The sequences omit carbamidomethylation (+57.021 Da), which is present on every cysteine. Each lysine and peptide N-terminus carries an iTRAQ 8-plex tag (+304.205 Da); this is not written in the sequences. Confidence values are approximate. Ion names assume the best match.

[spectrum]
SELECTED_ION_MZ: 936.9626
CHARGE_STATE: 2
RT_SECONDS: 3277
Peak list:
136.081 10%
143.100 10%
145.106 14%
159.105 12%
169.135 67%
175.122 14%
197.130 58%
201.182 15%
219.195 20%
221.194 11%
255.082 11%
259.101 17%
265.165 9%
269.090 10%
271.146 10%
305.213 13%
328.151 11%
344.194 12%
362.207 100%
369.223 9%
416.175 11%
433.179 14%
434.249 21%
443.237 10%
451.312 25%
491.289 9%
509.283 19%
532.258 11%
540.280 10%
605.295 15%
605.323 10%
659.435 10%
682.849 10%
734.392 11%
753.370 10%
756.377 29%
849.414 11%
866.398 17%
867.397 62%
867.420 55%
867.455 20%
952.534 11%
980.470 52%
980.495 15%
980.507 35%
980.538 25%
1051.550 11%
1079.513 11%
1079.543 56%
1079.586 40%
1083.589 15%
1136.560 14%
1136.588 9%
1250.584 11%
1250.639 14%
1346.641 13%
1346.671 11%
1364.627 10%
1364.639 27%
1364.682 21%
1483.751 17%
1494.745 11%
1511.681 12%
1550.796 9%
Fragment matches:
mz,ion
362.21,y3 +PVF
509.28,y4 +F
434.25,b1 +E
605.32,b3 +GN
867.42,b5 +FD
980.50,b6 +L
1079.59,b7 +V
1136.59,b8 +G
1250.64,b9 +N
1364.68,b10 +N
734.39,b4-H2O
849.41,b5-H2O
1346.67,b10-H2O
1494.75,b11-NH3
305.21,tag ion
Top hit: EGNFDLVGNNFPVF
How sure: 99%
Elemental formula: C80[13C]7H125N20[15N]O25
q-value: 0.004
Observed mass: 1871.911 Da
Order taken from the database: G2-N3, F4-D5, P12-F14

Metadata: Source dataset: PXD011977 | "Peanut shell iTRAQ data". Sampled organism(s): Arachis hypogaea. The sample: run type: fraction series; material: shell; extract: high-pH reversed-phase peptide fraction; itraq channels: mixed treatment conditions. The proteins were cleaved with trypsin. The spectra were recorded on TripleTOF 5600.